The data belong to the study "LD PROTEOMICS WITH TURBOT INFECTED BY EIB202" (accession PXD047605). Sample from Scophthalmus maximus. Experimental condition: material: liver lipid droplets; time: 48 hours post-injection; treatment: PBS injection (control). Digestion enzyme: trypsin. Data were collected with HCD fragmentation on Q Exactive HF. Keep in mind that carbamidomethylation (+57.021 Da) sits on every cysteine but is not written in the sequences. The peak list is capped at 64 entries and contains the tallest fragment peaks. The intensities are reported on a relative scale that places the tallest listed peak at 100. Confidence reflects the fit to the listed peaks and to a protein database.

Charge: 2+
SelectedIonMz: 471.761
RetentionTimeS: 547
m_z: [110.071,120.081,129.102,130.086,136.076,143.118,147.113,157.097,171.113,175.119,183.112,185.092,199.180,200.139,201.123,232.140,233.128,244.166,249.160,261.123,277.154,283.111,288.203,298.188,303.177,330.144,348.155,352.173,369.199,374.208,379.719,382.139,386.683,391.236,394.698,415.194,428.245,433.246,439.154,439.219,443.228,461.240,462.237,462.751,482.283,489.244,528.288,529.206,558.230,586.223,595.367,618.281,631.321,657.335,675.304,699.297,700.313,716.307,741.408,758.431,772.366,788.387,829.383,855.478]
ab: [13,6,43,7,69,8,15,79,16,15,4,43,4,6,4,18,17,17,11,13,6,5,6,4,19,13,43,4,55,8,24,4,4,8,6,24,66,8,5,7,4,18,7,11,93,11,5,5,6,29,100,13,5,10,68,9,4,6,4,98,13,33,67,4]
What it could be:
1) SPYLIHGR (99%)
Mods: none
Elemental formula: C43H67N13O11
Bond coverage: 7 of 7
Neutral mass: 941.507 Da
Order not shown by the fragments: none
Peaks accounted for: 175.119 y1, 232.140 y2, 369.199 y3, 482.283 y4, 595.367 y5, 298.188 y5 2+, 758.431 y6, 379.719 y6 2+, 855.478 y7, 428.245 y7 2+, 185.092 b2, 348.155 b3, 461.240 b4, 352.173 y3-NH3, 741.408 y6-NH3, 330.144 b3-H2O, 443.228 b4-H2O, 157.097 a2, 433.246 a4, 462.751 precursor-H2O 2+, 233.128 internal-PY-CO, 249.160 internal-YL-CO, 261.123 internal-PY, 277.154 internal-YL, 374.208 internal-PYL, 110.071 imm. H, 136.076 imm. Y
Likely co-fragmented peptide: GVLGEADQR/2 at m/z 472.74, with 303.177 y2, 489.244 y4, 618.281 y5, 675.304 y6, 788.387 y7